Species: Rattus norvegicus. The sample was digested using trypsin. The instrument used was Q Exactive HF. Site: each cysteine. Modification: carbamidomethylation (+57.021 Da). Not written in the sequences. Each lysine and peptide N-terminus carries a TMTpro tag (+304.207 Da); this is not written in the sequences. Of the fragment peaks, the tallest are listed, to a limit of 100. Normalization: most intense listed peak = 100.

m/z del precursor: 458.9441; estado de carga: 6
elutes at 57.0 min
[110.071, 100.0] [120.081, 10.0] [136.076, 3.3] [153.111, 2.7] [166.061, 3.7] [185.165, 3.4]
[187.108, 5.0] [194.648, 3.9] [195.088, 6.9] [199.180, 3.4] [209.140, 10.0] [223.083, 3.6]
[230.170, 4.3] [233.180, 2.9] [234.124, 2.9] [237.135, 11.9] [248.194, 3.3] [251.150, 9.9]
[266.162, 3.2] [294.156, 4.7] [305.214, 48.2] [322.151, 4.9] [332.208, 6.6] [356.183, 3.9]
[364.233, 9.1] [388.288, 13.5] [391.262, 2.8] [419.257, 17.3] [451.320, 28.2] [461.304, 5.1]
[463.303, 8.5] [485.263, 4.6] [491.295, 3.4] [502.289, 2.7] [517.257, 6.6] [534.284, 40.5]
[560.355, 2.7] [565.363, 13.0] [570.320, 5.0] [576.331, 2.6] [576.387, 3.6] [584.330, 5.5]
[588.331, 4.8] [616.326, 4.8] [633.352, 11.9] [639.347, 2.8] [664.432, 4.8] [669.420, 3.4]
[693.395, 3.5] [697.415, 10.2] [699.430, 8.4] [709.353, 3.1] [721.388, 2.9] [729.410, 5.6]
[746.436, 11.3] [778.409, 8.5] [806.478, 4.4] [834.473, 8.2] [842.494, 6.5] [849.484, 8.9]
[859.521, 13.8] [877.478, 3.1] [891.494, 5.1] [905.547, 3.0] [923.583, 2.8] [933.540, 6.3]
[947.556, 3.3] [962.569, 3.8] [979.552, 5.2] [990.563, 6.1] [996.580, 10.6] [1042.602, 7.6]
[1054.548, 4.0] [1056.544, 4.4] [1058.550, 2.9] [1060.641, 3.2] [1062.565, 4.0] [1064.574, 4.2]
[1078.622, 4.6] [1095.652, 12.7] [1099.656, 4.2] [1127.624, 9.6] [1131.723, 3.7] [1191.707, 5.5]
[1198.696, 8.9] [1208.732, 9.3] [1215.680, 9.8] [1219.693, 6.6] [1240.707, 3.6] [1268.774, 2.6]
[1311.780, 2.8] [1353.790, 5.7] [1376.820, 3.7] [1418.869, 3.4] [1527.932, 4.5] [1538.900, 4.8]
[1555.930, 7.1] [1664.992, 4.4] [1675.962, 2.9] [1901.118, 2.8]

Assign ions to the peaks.
451.320,y1
565.363,y2
664.432,y3
419.257,b1
534.284,b2
633.352,b3
746.436,b4
859.521,b5
996.580,b6
1095.652,b7
1208.732,b8
1418.869,b10
1555.930,b11
1099.656,y17-NH3^2
517.257,b2-NH3
616.326,b3-NH3
729.410,b4-NH3
842.494,b5-NH3
979.552,b6-NH3
1078.622,b7-NH3
1191.707,b8-NH3
1538.900,b11-NH3
1675.962,b12-NH3
391.262,a1
1527.932,a11
195.088,int HG
209.140,int HV-CO
237.135,int HV
251.150,int LH
294.156,int VHG
364.233,int ILH
463.303,int VILH
485.263,int PLHH
584.330,int PLHHV
721.388,int PLHHVH
110.071,Imm-H
305.214,intact tag

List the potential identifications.
- NDVILHVLPLHHVHGVVNK (0.99)

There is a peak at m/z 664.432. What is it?
The ion observed at m/z 664.432 is y3. It represents the last 3 residues (VNK), charge 1+.